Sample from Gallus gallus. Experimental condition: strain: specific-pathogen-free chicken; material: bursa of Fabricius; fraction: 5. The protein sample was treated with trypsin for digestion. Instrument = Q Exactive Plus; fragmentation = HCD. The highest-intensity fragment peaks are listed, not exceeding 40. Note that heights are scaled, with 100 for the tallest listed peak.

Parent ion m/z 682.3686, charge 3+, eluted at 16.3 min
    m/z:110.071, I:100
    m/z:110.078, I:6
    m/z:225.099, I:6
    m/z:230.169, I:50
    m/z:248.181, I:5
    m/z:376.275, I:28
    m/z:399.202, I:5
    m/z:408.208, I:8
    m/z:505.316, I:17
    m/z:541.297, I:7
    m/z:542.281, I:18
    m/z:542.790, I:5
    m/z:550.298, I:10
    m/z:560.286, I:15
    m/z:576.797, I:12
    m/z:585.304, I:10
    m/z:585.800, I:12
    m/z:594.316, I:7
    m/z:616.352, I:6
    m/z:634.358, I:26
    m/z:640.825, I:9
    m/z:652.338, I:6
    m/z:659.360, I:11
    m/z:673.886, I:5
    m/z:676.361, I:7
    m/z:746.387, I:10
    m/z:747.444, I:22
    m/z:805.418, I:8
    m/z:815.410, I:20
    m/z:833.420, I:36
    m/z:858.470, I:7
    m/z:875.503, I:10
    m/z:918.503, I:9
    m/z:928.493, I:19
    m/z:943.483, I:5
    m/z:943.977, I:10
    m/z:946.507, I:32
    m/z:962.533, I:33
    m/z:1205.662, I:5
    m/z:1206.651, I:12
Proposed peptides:
1. (tmt)-NSEVSSLHSQLEEK(tmt) (confidence 99%)
Mods: a TMT 6/10/11-plex tag on the N-terminus and a TMT 6/10/11-plex tag on K14
Error: -0.1 ppm
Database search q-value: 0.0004
Residues the ladder does not order: N1-E3
Ions assigned: 110.071 imm(H), 225.099 internal-HS, 230.169 whole tag, 376.275 y1, 505.316 y2, 541.297 y7-H2O^2, 542.281 b8^2, 550.298 y7^2, 560.286 b3, 576.797 b9-H2O^2, 585.800 b9^2, 616.352 y3-H2O, 634.358 y3, 640.825 b10-H2O^2, 659.360 b4, 676.361 prec-H2O^3, 746.387 b5, 747.444 y4, 805.418 a6, 815.410 b6-H2O, 833.420 b6, 858.470 y5-NH3, 875.503 y5, 918.503 a7, 928.493 b7-H2O, 946.507 b7, 962.533 y6